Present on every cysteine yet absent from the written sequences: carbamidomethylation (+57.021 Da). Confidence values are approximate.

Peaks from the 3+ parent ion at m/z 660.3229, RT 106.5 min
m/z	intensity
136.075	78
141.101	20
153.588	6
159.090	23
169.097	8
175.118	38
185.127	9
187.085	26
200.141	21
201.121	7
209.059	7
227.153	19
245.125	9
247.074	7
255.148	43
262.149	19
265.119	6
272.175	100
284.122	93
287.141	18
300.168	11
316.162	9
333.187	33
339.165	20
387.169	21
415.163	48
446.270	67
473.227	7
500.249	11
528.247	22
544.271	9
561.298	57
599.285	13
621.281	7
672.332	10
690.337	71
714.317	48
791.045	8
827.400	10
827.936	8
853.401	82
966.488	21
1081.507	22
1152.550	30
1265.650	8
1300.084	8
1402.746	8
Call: WIPADMIADLYEDLASR [high]
Modifications: none | Molecular formula: C89H135N21O28S | Precursor mass error: -1.9 ppm | Share of listed intensity explained: 80% | Bonds covered: 13 of 16 | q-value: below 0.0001 | Protein: Putative Sulfite reductase, contains SirA-like domain (NITMOv2_0334, A0A0K2G838) | Protein positions: 394-410 | Precursor neutral mass: 1977.947 Da | Order not fixed by the main ion series: W1-I2, A4-M6
Assigned peaks:
ion	m/z
imm Y	136.075
internal PA-CO	141.101
imm W	159.090
internal PA	169.097
y1	175.118
internal IA	185.127
y2-NH3	245.125
internal DM	247.074
y2	262.149
a2	272.175
internal PAD	284.122
b2	300.168
y3-NH3	316.162
y3	333.187
internal PADM	415.163
y4	446.270
y14(3+)	528.247
y5-NH3	544.271
y5	561.298
internal PADMIA	599.285
y6-H2O	672.332
y6	690.337
b6	714.317
b7	827.400
y7	853.401
y8	966.488
y9	1081.507
y10	1152.550
y11	1265.650

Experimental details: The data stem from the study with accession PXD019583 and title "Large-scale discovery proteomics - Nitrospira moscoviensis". The sample is from Nitrospira moscoviensis. The sample: run type: fraction series; strain: M-1; genome: NZ_CP011801.1; material: cells; medium: NOB mineral salts medium with nitrite; setting: membrane bioreactor, steady state; extract: soluble protein fraction, high pH reversed-phase fractionated; fraction: high pH fraction 6. Cleavage enzyme: trypsin. Instrument for these spectra: Q Exactive.